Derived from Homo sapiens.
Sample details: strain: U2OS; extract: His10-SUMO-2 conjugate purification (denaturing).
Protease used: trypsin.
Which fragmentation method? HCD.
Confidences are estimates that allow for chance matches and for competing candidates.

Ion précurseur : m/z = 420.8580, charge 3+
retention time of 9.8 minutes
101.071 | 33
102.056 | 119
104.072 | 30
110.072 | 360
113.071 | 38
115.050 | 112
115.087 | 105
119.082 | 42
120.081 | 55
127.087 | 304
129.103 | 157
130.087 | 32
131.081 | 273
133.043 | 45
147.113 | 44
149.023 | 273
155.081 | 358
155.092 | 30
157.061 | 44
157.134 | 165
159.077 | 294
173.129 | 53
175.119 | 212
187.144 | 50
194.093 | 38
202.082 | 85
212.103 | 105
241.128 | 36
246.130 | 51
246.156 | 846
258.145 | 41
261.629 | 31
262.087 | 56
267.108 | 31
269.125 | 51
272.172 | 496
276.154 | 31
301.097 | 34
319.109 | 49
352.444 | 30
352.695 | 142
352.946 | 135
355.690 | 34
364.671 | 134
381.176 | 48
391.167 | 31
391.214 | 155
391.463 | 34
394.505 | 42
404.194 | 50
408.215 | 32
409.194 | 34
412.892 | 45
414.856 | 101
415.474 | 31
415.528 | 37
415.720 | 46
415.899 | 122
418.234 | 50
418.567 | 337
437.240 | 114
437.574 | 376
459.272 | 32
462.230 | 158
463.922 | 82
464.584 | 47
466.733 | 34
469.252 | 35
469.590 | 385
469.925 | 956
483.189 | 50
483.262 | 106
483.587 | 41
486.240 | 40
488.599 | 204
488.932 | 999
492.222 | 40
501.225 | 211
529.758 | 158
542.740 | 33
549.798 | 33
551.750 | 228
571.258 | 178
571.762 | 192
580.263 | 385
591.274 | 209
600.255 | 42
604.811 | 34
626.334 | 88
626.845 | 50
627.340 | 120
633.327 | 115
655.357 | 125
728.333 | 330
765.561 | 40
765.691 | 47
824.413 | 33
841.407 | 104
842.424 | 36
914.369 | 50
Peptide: TGTC(+57.02)IHETDAR
Assignment confidence: near certain, 99%
Formula: C49H81N17O20S
Calculated mass: 1259.5564 Da
Matched intensity: 34%
Bond coverage: 9 of 10
Observed mass: 1259.552 Da
Interpreted peaks: 175.12 y(1) +R, 246.16 y(2) +A, 462.23 y(4) +TD, 591.27 y(5) +E, 728.33 y(6) +H, 364.67 y(6)^2, 841.41 y(7) +I, 501.23 y(8)^2 +C(+57.02), 551.75 y(9)^2 +T, 580.26 y(10)^2 +G, 159.08 b(2) +TG, 492.22 y(8)-18^2, 542.74 y(9)-18^2, 571.26 y(10)-18^2, 391.17 b(7)-18^2, 131.08 a(2), 414.86 precursor-18^3, 301.10 internal GTC(+57.02)-18, 319.11 internal GTC(+57.02), 102.06 E immonium, 110.07 H immonium, 133.04 C(cam) immonium, 571.76 y(10)-18^2 13C